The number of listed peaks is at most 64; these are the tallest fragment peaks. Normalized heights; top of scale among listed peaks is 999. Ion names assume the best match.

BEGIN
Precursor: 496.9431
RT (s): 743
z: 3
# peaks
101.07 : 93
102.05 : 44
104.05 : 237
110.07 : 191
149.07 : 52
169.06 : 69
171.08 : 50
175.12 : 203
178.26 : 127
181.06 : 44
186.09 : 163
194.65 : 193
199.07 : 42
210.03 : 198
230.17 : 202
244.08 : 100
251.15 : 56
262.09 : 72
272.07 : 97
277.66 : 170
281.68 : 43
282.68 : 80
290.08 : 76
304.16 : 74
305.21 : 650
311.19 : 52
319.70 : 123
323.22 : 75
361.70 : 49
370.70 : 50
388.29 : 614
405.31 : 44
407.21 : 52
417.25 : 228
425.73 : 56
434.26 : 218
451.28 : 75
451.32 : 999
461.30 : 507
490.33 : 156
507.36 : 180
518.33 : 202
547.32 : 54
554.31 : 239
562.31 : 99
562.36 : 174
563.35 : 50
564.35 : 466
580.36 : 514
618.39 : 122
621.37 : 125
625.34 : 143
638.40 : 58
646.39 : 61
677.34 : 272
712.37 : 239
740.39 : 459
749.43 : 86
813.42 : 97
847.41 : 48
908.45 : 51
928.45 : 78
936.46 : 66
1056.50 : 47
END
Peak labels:
451.32,y1
305.21,tag ion
580.36,y2
564.35,b2
740.39,y3
104.05,imm M
562.36,y2-H2O
621.37,b3
618.39,internal-K[TMTpro]GQ
101.07,imm Q
749.43,b4
282.68,b2^2+
425.73,y4-H2O^2+
547.32,b2-NH3
311.19,b3^2+
908.45,y5-NH3
370.70,y3^2+
361.70,y3-H2O^2+
102.05,imm E
281.68,y2-H2O^2+
Suggested sequence: MK[TMTpro]GQC[Carbamidomethyl]EK[TMTpro]
Confidence in the match: probable, 95%
Other contenders: nothing close
Error: -0.7 ppm
Share of listed intensity explained: 42%
Cleavages seen: 5 of 6
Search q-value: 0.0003
Protein: Clusterin (Clu, Q06890)
Species: Mus musculus
Order not shown by the fragments: M1-K2

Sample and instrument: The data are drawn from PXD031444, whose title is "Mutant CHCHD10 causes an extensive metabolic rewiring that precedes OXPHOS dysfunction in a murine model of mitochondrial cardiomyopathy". The origin of the sample is Mus musculus. Sample details: material: heart. The protease here was trypsin. Mass spectrometer Orbitrap Fusion Lumos, fragmentation HCD.